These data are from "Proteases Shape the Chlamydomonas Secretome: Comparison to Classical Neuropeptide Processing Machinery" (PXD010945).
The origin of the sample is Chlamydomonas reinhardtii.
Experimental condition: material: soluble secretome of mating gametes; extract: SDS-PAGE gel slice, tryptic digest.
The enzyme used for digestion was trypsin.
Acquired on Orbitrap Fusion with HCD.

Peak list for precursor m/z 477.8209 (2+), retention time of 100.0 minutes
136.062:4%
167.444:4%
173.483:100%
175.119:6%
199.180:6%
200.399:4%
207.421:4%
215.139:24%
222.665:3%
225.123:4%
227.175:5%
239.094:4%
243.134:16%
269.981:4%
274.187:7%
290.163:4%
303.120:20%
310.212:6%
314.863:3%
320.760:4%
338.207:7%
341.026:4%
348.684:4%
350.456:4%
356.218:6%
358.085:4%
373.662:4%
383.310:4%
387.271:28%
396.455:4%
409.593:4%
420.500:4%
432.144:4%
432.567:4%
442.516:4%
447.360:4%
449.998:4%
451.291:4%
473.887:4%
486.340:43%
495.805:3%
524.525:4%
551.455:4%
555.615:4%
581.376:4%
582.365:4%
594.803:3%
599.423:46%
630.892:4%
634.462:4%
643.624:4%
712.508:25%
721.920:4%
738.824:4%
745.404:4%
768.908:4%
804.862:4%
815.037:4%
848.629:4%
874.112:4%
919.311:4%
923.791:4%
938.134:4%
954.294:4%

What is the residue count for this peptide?
The peptide has 8 residues.

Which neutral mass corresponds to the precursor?
The neutral mass is 953.627 Da, from (m/z − 1.00728) × 2.

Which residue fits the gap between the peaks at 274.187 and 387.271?
Measured gap 113.084 versus residue mass 113.084: a match to leucine or isoleucine (L/I).

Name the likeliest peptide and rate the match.
1. ELILVIVR (99%)

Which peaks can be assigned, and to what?
175.12 is y(1); 199.18 is int LI-CO; 215.14 is a(2); 225.12 is b(2)-H2O; 227.18 is int LI; 243.13 is b(2); 274.19 is y(2); 338.21 is b(3)-H2O; 356.22 is b(3); 387.27 is y(3); 451.29 is b(4)-H2O; 486.34 is y(4); 599.42 is y(5); 712.51 is y(6)